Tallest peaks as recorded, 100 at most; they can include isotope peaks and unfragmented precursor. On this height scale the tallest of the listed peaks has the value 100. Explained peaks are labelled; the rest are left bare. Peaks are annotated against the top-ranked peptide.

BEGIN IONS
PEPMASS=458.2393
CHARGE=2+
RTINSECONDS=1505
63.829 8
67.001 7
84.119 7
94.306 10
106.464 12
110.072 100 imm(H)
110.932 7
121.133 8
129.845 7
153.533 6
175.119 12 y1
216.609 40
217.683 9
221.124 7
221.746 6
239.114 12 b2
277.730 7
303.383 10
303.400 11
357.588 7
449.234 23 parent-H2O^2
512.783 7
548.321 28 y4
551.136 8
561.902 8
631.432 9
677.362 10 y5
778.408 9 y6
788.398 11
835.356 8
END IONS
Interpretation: HTEPLYR [0.95]
Mods: none | Calculated mass: 914.4610 Da | Mass error: +3.3 ppm | Matched intensity: 47% | Backbone bonds with an ion: 4 of 6 | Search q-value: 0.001 | Observed mass: 914.464 Da | Order not fixed by the main ion series: P4-Y6

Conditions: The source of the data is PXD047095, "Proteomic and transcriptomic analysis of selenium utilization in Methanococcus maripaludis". The sample under study is from Methanococcus maripaludis. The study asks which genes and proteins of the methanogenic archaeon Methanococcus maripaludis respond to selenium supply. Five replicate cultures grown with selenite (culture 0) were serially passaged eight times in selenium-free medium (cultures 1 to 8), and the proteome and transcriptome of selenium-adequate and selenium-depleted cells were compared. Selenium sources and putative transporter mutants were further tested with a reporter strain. The sample: strain: JJ (DSM 2067); genome: CP026606; material: cells; medium: McSe medium. Proteins were subjected to digestion with trypsin. Instrument = Q Exactive; fragmentation = HCD.